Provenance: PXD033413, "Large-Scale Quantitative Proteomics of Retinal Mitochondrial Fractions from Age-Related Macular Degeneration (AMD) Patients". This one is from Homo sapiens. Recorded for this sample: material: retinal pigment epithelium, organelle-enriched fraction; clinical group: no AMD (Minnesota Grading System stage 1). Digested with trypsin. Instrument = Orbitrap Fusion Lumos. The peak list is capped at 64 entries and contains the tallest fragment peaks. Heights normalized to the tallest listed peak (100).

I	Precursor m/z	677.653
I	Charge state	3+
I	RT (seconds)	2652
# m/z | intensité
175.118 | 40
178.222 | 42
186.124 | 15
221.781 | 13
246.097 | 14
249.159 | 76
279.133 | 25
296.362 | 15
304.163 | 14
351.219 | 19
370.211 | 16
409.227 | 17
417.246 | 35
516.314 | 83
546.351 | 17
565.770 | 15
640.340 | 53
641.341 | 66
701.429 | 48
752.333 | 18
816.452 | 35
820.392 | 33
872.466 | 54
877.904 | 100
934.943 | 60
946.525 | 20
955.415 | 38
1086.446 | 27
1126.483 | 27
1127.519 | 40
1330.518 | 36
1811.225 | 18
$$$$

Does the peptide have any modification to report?
None.

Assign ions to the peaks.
[(175.118, "y1"), (304.163, "y2"), (417.246, "y3"), (516.314, "y4"), (701.429, "y6"), (351.219, "y6^2"), (816.452, "y7"), (820.392, "y13^2"), (877.904, "y14^2"), (955.415, "b7"), (1086.446, "b8"), (1330.518, "b10"), (249.159, "a2"), (186.124, "int. GK")]

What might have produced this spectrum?
YLDDRYEMEDGKVIER (high, 99%)

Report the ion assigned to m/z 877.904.
Assignment for m/z 877.904: y14^2, i.e. the last 14 residues (DDRYEMEDGKVIER), charge 2+.